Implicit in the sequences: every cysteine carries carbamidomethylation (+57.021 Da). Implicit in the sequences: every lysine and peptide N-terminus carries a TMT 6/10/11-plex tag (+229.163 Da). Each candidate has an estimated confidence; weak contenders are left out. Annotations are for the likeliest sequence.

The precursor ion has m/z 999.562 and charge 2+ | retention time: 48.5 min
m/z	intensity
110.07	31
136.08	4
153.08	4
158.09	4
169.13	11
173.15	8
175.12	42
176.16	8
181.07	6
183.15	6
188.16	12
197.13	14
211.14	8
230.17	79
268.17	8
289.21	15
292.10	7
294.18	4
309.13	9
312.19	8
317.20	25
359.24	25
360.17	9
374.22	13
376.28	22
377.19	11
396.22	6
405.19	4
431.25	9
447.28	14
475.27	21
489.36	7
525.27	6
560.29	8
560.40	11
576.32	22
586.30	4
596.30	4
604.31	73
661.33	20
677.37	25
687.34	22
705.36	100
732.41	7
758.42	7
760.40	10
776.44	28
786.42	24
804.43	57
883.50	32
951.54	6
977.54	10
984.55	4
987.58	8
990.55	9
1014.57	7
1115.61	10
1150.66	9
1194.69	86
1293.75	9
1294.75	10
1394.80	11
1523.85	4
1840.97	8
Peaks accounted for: 175.12: y1; 359.24: y3; 883.50: y8; 984.55: y9; 1194.69: y11; 1293.75: y12; 1394.80: y13; 1523.85: y14; 317.20: b1; 374.22: b2; 475.27: b3; 604.31: b4; 705.36: b5; 804.43: b6; 1014.57: b8; 1115.61: b9; 158.09: y1-NH3; 586.30: b4-H2O; 687.34: b5-H2O; 786.42: b6-H2O; 289.21: a1; 447.28: a3; 576.32: a4; 677.37: a5; 776.44: a6; 990.55: precursor-H2O++; 169.13: int VP-CO; 183.15: int PL-CO; 197.13: int VP; 211.14: int PL; 268.17: int PVA; 294.18: int PLT-H2O; 312.19: int PLT; 396.22: int PVAQ; 525.27: int PVAQE; 596.30: int PVAQEA; 230.17: intact tag; 1294.75: y12 isotope
Candidate peptides:
1) SGTETVPLTPVAQEALR (99%)
Modified residues: only the fixed ones
Molecular formula: C84[13C]4H149N22[15N]O29
Intensity explained: 77%
Organism: Mus musculus
Peptide ends: one end was not made by the enzyme
Stretches of unproven order: P7-L8, P10-E14, A15-L16

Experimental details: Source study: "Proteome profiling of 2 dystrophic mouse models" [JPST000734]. Material from Mus musculus was analysed. The protein sample was treated with trypsin for digestion. Spectra were acquired by HCD fragmentation; the instrument was Q Exactive.